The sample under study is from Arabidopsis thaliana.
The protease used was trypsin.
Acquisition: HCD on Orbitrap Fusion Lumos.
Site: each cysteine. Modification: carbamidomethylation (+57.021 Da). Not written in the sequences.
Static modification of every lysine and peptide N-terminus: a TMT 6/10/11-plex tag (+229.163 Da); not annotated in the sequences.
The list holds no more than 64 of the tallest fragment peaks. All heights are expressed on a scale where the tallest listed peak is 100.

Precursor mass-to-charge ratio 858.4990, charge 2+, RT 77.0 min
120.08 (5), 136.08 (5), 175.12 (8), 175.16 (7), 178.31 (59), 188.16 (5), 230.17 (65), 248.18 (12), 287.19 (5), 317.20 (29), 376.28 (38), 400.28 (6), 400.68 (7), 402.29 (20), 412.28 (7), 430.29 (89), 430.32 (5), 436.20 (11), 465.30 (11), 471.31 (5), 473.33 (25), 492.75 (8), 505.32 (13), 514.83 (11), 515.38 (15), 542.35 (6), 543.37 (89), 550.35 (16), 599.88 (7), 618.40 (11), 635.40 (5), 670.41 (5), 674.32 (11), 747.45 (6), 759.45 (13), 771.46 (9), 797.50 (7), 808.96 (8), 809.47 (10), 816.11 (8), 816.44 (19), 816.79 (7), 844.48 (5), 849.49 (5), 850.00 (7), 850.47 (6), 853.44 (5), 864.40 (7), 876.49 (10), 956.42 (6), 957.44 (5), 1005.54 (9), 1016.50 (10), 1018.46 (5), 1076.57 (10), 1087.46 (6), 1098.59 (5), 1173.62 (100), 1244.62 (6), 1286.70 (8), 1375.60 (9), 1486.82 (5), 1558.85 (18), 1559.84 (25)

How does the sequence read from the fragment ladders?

Charge 2+ and m/z 858.4990 put the neutral mass of the precursor at 1714.983 Da.

The y-ion series, read from the C-terminus, with a start of 19.018 (water plus a proton):
y1 376.28: +357.26 = K(+229.16)
y2 505.32: +129.04 = E
y3 618.40: +113.08 = L/I
y4 747.45: +129.05 = E
y5 876.49: +129.04 = E
y6 1005.54: +129.05 = E
y7 1076.57: +71.03 = A
y8 1173.62: +97.05 = P
y9 1286.70: +113.08 = L/I
Delta mass, final y ion to intact peptide (MH+): 429.29 = possibly L/I + S, or T + V, after taking off the terminal +229.16 (order not shown)

b ions read from the N-terminal end; the starting point is a proton (1.007):
b1 317.20: +316.19 = S with the terminal +229.16
b2 430.29: +113.09 = L/I
b3 543.37: +113.08 = L/I
b 1098.59: +555.22 = a gap (residues unknown)
From the final b ion to the whole peptide (MH+ minus water): 599.39 = a gap (residues unknown)

The peptide that matches is SLIPAEEELEK, with a calculated mass of 1714.976 Da. Telling L from I takes more than these masses.

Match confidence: 0.99
Interpreted peaks: 230.17 cleaved tag, 317.20 b1, 376.28 y1, 402.29 a2, 412.28 b2-H2O, 430.29 b2, 505.32 y2, 515.38 a3, 543.37 b3, 618.40 y3, 747.45 y4, 849.49 parent-H2O++, 876.49 y5, 1005.54 y6, 1076.57 y7, 1098.59 b8, 1173.62 y8, 1286.70 y9